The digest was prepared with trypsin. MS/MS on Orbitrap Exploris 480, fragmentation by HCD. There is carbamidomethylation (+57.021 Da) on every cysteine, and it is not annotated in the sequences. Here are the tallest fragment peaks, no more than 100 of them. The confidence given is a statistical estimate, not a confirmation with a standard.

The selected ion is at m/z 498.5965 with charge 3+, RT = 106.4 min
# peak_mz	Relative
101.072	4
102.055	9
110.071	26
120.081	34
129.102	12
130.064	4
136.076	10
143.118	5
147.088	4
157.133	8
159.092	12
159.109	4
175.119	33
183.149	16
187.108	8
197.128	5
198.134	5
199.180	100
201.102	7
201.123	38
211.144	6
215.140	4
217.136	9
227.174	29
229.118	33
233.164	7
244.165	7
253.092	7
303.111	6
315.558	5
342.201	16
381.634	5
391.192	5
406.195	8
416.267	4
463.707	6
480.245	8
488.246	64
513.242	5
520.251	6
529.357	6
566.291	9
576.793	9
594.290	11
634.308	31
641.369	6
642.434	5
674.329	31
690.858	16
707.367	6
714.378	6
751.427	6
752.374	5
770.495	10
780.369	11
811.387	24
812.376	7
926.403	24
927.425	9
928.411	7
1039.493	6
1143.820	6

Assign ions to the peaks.
175.12: y1, 391.19: y3, 488.25: y4, 674.33: y5, 811.39: y6, 406.20: y6^2, 926.40: y7, 463.71: y7^2, 1039.49: y8, 520.25: y8^2, 576.79: y9^2, 634.31: y10^2, 690.86: y11^2, 227.17: b2, 342.20: b3, 199.18: a2, 201.12: int LD-CO, 229.12: int LD, 253.09: int DH, 102.06: imm(E), 110.07: imm(H), 159.09: imm(W)

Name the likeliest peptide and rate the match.
1) LLDLLDHWPSER | almost certain